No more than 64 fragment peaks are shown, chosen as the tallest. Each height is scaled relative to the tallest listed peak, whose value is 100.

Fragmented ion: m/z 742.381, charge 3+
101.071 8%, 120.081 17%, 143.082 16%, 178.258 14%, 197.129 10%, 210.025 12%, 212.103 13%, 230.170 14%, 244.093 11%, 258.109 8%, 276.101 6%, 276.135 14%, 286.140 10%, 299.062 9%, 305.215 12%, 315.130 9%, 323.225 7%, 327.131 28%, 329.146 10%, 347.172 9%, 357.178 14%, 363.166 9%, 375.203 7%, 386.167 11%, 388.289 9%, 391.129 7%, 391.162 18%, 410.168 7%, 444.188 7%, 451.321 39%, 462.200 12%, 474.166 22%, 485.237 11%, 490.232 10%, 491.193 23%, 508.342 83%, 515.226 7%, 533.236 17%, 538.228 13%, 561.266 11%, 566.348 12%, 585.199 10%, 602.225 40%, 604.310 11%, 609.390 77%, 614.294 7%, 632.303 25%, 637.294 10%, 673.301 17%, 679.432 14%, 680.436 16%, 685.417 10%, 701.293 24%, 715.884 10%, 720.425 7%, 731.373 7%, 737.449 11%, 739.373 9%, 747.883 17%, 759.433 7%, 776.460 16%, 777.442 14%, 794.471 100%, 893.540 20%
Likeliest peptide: AAVDAGFVPNDM[Oxidation]QVGQTGK[TMTpro]
Match probability: 90%
Could also be: AAVDAGFVP[Oxidation]NDMQVGQTGK[TMTpro] - 10%
The fragments leave the site open.
Monoisotopic mass: 2224.1119 Da
Bonds covered: 11 of 18
Source protein: Electron transfer flavoprotein subunit alpha, mitochondrial (Etfa, Q99LC5)
Taxon: Mus musculus
Residues the ladder does not order: V3-D4, A5-G6, P9-Q13
Labelled peaks for the first candidate:
101.071: Q immonium
120.081: F immonium
143.082: b2
197.129: VP internal
212.103: PN internal
244.093: DAG internal
276.101: M[Oxidation]Q internal
276.135: AGF internal
286.140: AVD internal
305.215: tag ion
327.131: PND internal
357.178: b4
375.203: AGFV internal
391.129: DM[Oxidation]Q internal
391.162: DAGF internal
451.321: y1
474.166: PNDM[Oxidation] internal
485.237: b6
508.342: y2
602.225: PNDM[Oxidation]Q internal
604.310: a7
609.390: y3
614.294: b7-18
632.303: b7
701.293: PNDM[Oxidation]QV internal
715.884: y11-64(2+)
720.425: y4-17
731.373: b8
737.449: y4
739.373: y11-17(2+)
747.883: y11(2+)
776.460: y5-18
777.442: y5-17
794.471: y5
893.540: y6

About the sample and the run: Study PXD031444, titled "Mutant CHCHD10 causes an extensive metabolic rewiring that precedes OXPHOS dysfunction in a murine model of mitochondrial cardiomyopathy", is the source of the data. Species: Mus musculus. Sample conditions: material: heart. Peptides were generated by digestion with trypsin. Run on Orbitrap Fusion Lumos, fragmented with HCD.